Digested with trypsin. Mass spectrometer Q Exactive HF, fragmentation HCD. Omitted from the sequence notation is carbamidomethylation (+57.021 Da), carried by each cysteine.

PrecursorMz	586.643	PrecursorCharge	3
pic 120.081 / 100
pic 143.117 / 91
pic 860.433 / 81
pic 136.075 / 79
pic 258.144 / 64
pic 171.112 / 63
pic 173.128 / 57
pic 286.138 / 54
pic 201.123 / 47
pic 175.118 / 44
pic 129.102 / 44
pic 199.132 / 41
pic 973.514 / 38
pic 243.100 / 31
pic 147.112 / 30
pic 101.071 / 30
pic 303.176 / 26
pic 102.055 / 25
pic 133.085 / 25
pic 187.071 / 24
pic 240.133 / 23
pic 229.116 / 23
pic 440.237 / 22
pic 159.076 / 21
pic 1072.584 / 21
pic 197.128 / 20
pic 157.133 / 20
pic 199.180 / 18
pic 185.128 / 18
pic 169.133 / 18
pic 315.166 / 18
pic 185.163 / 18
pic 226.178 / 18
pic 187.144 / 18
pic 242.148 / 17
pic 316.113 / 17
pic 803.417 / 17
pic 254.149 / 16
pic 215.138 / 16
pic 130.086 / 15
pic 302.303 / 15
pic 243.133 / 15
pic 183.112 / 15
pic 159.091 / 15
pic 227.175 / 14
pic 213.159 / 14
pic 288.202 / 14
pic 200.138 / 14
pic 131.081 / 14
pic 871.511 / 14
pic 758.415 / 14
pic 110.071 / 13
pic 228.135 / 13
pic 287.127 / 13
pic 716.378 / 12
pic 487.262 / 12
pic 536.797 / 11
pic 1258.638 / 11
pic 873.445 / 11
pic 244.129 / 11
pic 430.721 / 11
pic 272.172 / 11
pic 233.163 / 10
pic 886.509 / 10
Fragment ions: 175.12: y1 +R, 303.18: y3 +GA, 440.24: y4 +H, 716.38: y6 +YL, 803.42: y7 +S, 860.43: y8 +G, 430.72: y8^2, 973.51: y9 +L, 487.26: y9^2, 1072.58: y10 +V, 536.80: y10^2, 1258.64: y12 +GE, 171.11: b2 +VA, 258.14: b3 +S, 240.13: b3-H2O, 143.12: a2, 286.14: internal GEV, 316.11: internal EGE, 102.06: imm. E, 110.07: imm. H, 136.08: imm. Y
Top candidate: VASLEGEVLGSYLHGAR (0.99)
Formula: C77H124N22O25
Intensity explained: 44%
Backbone bonds with an ion: 11 of 16
Measured neutral mass: 1756.907 Da
Residues whose order the peaks leave open: V1-A2, L4-E5, G6-E7, Y12-L13, G15-A16